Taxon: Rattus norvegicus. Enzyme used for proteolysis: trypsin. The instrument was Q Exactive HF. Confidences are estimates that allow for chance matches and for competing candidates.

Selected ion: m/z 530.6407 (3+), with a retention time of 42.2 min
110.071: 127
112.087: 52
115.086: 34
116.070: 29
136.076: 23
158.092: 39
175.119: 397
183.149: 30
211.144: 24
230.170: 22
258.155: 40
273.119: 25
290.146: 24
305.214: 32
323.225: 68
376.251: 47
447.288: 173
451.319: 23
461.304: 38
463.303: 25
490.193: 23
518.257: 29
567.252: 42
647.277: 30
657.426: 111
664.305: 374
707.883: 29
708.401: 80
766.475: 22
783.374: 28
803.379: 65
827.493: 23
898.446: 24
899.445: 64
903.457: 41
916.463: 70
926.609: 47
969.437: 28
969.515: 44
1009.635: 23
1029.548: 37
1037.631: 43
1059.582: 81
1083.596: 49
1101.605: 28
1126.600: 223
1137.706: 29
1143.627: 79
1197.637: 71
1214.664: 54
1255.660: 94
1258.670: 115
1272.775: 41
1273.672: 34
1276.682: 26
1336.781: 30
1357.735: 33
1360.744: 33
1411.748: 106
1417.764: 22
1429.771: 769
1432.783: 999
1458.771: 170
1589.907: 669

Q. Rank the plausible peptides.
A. [TMTpro]-AAPLLRPGGYDR
Probability correct: 99%

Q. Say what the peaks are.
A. 112.087 imm(R-NH3) | 136.076 imm(Y) | 158.092 y1-NH3 | 175.119 y1 | 273.119 y2-NH3 | 290.146 y2 | 305.214 intact tag | 376.251 b1 | 447.288 b2 | 490.193 int PGGYD | 567.252 y5 | 647.277 y6-NH3 | 657.426 b4 | 664.305 y6 | 708.401 b11++ | 803.379 y7-NH3 | 916.463 y8-NH3 | 926.609 b6 | 1029.548 y9-NH3 | 1126.600 y10-NH3 | 1137.706 b9 | 1143.627 y10 | 1197.637 y11-NH3 | 1214.664 y11 | 1589.907 precursor

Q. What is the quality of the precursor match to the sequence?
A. Theoretical m/z = 530.6409, thus error = -0.5 ppm.

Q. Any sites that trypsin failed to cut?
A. Count: 0.

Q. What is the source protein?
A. Spectrin, beta, non-erythrocytic 4 (Sptbn4, A0A0G2K677), residues 2188 to 2199; the same sequence is also encoded elsewhere (other genes: 1).

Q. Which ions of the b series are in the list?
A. b1, b2, b4, b6, b9 and b11.